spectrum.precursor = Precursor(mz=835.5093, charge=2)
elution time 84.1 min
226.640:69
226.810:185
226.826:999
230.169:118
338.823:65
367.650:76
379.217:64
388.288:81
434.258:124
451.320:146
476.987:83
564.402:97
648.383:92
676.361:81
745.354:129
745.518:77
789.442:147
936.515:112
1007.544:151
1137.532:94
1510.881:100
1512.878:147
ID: (tmtpro)-EQNIFAVLK(tmtpro) (confidence 0.99)
Monoisotopic mass: 1669.0060 Da
Explained intensity: 27%
Cleavages seen: 7 of 8
Precursor neutral mass: 1669.004 Da
Fragment annotation: b1 434.258, y1 451.320, y2 564.402, b3 676.361, b4 789.442, b5 936.515, b6 1007.544

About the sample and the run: Proteolysis was carried out with trypsin. The instrument was Orbitrap Fusion Lumos.